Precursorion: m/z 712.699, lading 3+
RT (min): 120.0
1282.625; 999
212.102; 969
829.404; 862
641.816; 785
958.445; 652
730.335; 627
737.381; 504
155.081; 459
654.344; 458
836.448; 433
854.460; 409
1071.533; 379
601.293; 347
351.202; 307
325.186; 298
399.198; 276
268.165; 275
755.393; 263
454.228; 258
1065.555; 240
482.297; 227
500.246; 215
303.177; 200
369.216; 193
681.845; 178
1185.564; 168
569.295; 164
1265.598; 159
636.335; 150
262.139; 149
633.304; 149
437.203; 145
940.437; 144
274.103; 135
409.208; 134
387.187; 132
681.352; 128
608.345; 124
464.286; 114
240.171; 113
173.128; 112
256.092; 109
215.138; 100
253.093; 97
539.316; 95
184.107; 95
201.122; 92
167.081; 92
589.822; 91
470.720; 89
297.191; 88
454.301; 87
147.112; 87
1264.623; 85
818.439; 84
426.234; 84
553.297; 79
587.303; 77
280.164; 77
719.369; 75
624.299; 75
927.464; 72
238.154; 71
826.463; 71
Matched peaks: y1 (147.11), y2 (262.14), y3 (399.20), y4 (500.25), y5 (601.29), y6 (730.34), y7 (829.40), y8 (958.45), y9 (1071.53), y10 (1185.56), y11 (1282.63), y11++ (641.82), b2 (155.08), b3 (268.17), b4 (369.22), b5 (482.30), b6 (539.32), b7 (654.34), b8 (755.39), b9 (854.46), b11 (1065.56), y8-H2O (940.44), y8-H2O++ (470.72), y11-H2O (1264.62), y11-NH3 (1265.60), y11-NH3++ (633.30), b4-H2O (351.20), b5-H2O (464.29), b7-H2O (636.34), b8-H2O (737.38), b9-H2O (836.45), a3 (240.17), a5 (454.30), a9 (826.46), TV-CO internal (173.13), PN-CO internal (184.11), TV internal (201.12), PN internal (212.10), IT internal (215.14), HD internal (253.09), GDT-H2O internal (256.09), GDT internal (274.10), PNL internal (325.19), TLGD internal (387.19), PNLE internal (454.23), PNLEV internal (553.30)
Best candidate: PGITLGDTVPNLEVETTHDK
Estimated confidence: high, 99%
Modifications: none
Share of listed intensity explained: 87%
Cleavages seen: 18 of 19
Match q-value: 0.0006
Observed mass: 2135.075 Da

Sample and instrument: Organism(s): Arabidopsis thaliana. Proteolysis: trypsin. Peptides were fragmented with HCD and the spectra were recorded on Q Exactive.